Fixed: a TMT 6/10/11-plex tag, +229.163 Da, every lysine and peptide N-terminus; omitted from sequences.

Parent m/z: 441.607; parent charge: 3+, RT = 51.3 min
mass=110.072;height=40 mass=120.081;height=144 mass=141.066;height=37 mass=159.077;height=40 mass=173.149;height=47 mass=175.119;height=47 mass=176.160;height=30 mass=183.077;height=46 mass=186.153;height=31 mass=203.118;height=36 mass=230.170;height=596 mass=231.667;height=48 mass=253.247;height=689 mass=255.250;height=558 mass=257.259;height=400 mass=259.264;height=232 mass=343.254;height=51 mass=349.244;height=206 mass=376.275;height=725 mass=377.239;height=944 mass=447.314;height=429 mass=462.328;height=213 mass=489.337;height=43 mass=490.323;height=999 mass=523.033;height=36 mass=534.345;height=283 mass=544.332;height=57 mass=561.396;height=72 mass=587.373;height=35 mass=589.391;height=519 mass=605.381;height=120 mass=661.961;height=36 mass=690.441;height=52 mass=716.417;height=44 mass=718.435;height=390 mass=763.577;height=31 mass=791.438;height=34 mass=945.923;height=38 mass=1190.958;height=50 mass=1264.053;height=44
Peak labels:
Imm-F	120.08
internal AS-H2O	141.07
internal AS	159.08
intact tag	230.17
a1+	349.24
y1+	376.28
b1+	377.24
y2+	447.31
a2+	462.33
b2+	490.32
y3+	534.35
a3+	561.40
y4-H2O+	587.37
b3+	589.39
y4+	605.38
a4+	690.44
y5-H2O+	716.42
b4+	718.44
First choice: FIVEASAK
Probability: 0.99
Chemical formula: C56[13C]8H105N11[15N]2O16
Calculated monoisotopic mass: 1321.8011 Da
Precursor neutral mass: 1321.799 Da

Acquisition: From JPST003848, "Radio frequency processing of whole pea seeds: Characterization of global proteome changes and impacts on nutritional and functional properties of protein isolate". The biological material was derived from Lathyrus oleraceus subsp. oleraceus. The sample: material: seed protein isolate. The peptides result from digestion with trypsin. The data come from Q Exactive.